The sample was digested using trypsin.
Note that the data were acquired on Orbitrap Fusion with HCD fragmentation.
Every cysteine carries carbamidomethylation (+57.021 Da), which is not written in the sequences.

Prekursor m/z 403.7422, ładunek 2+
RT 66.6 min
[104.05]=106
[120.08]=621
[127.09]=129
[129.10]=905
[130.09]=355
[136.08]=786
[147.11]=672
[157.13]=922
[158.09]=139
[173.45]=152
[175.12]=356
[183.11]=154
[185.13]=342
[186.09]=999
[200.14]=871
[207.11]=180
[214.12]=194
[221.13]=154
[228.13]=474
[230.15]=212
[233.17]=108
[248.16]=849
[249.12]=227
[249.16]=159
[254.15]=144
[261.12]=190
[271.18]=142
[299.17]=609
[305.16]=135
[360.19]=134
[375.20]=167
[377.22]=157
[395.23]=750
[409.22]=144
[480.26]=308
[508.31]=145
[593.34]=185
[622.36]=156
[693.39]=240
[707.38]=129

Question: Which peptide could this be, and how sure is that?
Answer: LANIFTK
ID confidence: very high

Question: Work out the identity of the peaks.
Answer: 120.08 [imm. F] | 129.10 [y1-H2O] | 130.09 [y1-NH3] | 147.11 [y1] | 157.13 [a2] | 158.09 [internal AN-CO] | 185.13 [b2] | 186.09 [internal AN] | 200.14 [internal NI-CO] | 221.13 [internal FT-CO] | 228.13 [internal NI] | 230.15 [y2-H2O] | 248.16 [y2] | 249.12 [internal FT] | 271.18 [a3] | 299.17 [b3] | 375.20 [internal NIF] | 377.22 [y3-H2O] | 395.23 [y3] | 508.31 [y4] | 622.36 [y5] | 693.39 [y6]

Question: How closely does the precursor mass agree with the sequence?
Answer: Error in ppm: +0.1 (calculated m/z 403.7422).

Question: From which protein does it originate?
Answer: Phosphoheptose isomerase (gmhA, Q8R6A2), residues 34 to 40.

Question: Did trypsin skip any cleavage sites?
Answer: Missed cleavages: none.

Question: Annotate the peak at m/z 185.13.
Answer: mz=185.13; ion=b2; description=the first 2 residues (LA), charge 1+